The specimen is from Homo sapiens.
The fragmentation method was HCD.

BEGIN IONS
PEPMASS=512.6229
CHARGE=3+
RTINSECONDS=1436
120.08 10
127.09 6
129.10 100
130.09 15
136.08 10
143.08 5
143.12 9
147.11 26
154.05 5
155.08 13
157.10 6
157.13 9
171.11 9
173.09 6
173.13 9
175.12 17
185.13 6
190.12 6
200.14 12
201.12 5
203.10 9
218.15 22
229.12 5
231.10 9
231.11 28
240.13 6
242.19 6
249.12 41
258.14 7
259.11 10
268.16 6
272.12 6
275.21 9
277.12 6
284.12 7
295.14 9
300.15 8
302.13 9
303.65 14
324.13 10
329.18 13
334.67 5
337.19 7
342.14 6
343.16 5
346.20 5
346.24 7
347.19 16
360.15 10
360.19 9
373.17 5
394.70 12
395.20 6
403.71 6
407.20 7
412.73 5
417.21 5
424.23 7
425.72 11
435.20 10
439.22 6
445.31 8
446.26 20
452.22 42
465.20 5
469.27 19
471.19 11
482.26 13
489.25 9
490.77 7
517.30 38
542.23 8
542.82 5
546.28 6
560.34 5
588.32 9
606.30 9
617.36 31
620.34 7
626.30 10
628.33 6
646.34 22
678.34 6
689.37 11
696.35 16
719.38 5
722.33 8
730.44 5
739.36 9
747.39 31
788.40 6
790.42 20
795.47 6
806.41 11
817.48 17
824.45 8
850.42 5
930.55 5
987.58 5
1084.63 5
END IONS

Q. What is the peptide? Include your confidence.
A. KGEHPGLSIGDVAKK
Confidence in the match: 99%

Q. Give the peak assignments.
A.
  129.10 y1-H2O
  130.09 y1-NH3
  147.11 y1
  240.13 GLS-H2O internal
  258.14 GLS internal
  268.16 PGL internal
  272.12 GDV internal
  275.21 y2
  295.14 b6-NH3(2+)
  303.65 b6(2+)
  324.13 GEH internal
  343.16 GDVA internal
  346.24 y3
  360.19 b7(2+)
  373.17 SIGD internal
  394.70 b8-H2O(2+)
  395.20 b8-NH3(2+)
  403.71 b8(2+)
  424.23 a4
  435.20 b4-NH3
  445.31 y4
  452.22 b4
  542.82 y11(2+)
  546.28 b11(2+)
  560.34 y5
  606.30 b6
  617.36 y6
  719.38 b7
  730.44 y7
  788.40 b8-H2O
  806.41 b8
  817.48 y8
  930.55 y9
  987.58 y10
  1084.63 y11

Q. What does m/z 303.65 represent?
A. The ion observed at m/z 303.65 is b6(2+). It represents the first 6 residues (KGEHPG), charge 2+.

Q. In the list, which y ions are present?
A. y1, y2, y3, y4, y5, y6, y7, y8, y9, y10 and y11.

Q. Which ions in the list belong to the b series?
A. b4, b6, b7, b8 and b11.

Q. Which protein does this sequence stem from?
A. High mobility group protein B1 (HMGB1, P09429), residues 114 to 128 (other genes whose proteins hold it: 1).